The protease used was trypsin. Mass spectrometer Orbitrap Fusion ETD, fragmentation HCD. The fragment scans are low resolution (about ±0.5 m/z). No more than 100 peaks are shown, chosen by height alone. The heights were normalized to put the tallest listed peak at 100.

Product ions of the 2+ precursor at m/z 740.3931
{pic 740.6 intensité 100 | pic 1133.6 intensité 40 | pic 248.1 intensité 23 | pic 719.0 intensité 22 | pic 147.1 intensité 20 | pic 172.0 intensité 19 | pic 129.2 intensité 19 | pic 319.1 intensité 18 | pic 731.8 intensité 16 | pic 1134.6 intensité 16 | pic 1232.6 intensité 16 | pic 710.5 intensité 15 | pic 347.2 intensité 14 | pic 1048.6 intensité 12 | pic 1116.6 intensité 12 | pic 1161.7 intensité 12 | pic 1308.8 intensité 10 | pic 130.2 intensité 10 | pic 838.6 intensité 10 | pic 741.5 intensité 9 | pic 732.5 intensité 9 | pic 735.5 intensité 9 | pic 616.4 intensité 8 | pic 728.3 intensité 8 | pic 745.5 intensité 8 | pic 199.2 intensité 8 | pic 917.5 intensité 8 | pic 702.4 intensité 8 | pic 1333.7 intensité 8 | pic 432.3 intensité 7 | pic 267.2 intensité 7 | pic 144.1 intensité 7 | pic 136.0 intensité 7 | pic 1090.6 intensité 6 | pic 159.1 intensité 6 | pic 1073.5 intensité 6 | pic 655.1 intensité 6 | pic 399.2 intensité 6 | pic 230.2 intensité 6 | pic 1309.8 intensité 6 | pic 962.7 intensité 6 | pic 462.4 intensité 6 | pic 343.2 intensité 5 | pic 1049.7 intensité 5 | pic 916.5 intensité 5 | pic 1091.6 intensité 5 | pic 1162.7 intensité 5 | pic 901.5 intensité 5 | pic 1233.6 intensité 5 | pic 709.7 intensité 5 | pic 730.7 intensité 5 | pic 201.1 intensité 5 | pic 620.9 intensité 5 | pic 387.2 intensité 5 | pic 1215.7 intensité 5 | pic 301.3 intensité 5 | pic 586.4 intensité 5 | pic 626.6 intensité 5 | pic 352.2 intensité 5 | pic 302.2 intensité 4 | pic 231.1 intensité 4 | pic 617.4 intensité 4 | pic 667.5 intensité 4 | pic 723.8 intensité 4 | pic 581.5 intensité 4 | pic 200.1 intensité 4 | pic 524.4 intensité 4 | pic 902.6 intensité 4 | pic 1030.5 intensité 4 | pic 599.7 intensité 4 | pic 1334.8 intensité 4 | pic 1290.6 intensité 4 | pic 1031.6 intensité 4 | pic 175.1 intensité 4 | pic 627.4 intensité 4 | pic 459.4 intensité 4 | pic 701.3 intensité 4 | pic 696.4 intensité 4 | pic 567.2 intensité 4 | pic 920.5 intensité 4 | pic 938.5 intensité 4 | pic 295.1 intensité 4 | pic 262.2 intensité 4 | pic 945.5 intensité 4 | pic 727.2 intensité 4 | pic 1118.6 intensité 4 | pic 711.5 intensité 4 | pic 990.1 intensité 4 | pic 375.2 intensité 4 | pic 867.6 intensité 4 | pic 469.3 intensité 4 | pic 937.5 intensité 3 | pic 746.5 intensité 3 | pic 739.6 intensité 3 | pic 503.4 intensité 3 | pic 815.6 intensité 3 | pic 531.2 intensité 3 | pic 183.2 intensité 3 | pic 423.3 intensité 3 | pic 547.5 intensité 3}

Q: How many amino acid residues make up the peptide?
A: 11 residues in total.

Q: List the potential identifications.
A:
* [Carbamyl]-QFLFRPWDVTK (90%)

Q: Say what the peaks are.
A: y1 = 147.1, y2 = 248.1, y3 = 347.2, y4 = 462.4, y6 = 745.5, y7 = 901.5, y8 = 1048.6, y9 = 1161.7, y9++ = 581.5, y10 = 1308.8, y10++ = 655.1, b1 = 172.0, b2 = 319.1, b3 = 432.3, b5 = 735.5, b8 = 1133.6, b9 = 1232.6, b10 = 1333.7, y1-H2O = 129.2, y2-H2O = 230.2, b8-NH3 = 1116.6, a1 = 144.1, p-H2O++ = 731.8, Imm-W = 159.1, y6 13C = 746.5, y8 13C = 1049.7, b8 13C = 1134.6, y9 13C = 1162.7, b9 13C = 1233.6, y10 13C = 1309.8, b10 13C = 1334.8

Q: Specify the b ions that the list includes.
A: b1, b2, b3, b5, b8, b9 and b10.